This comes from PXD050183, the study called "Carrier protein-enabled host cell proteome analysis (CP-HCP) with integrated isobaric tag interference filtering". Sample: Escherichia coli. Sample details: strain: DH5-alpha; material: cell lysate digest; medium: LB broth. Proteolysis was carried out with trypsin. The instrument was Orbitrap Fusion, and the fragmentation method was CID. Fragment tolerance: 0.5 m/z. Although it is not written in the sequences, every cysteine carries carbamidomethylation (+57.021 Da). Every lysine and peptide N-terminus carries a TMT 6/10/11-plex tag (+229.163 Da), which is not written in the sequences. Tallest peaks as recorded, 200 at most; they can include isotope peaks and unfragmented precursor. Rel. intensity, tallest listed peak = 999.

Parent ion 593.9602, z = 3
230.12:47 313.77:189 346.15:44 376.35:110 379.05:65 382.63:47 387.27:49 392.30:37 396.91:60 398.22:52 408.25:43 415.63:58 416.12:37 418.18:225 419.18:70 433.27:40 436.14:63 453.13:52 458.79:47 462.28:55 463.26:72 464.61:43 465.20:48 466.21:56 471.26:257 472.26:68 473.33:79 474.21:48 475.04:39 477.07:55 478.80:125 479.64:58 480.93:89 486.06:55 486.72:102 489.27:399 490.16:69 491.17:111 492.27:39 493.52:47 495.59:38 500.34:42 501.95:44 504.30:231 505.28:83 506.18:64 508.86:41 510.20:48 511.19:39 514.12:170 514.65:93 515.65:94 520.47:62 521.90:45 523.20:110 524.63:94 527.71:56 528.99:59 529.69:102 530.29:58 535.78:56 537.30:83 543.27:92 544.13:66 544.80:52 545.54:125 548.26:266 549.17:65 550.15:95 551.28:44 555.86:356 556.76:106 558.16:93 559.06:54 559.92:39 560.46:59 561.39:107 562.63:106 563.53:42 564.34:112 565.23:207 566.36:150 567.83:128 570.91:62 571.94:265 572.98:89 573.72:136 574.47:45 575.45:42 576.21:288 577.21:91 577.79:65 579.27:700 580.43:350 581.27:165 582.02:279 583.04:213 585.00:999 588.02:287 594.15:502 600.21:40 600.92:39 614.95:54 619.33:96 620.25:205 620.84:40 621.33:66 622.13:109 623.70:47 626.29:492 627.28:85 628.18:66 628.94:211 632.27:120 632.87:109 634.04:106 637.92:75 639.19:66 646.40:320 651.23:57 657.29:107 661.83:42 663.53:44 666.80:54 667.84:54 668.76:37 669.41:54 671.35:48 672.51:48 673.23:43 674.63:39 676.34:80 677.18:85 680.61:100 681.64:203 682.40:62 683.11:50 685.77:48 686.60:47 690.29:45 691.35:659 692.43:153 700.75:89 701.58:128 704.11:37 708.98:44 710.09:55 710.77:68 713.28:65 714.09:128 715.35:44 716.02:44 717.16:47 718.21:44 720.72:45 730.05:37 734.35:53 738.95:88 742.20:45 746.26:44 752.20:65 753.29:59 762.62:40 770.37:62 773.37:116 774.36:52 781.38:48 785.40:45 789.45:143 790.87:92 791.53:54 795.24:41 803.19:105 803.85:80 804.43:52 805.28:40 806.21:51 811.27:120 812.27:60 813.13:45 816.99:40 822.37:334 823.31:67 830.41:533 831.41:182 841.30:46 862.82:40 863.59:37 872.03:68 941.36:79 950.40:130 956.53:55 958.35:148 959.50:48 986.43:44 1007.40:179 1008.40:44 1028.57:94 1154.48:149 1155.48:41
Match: NFEAMQGFHAGWR
Chance of being right: 0.99
Next best: none found
Modifications: only the fixed ones; Precursor error: +4.1 ppm; Bonds covered: 9 of 12; Species: Escherichia coli; Termini: one end was not made by the enzyme; Order not fixed by the main ion series: N1-F2, G11-R13
Peak labels:
691.35	b4
830.41	y7
626.29	y5
489.27	y4
822.37	b5
646.40	b9 2+
588.02	precursor-H2O 3+
504.30	b7 2+
418.18	y3
620.25	b3
313.77	y5 2+
831.41	y7 iso1
1007.40	b7
692.43	b4 iso1
1154.48	b8
958.35	y8
950.40	b6
773.37	y6
491.17	b2
627.28	y5 iso1
419.18	y3 iso1
490.16	y4 iso1
823.31	b5 iso1
774.36	y6 iso1
959.50	y8 iso1
1008.40	b7 iso1
1155.48	b8 iso1
492.27	b2 iso1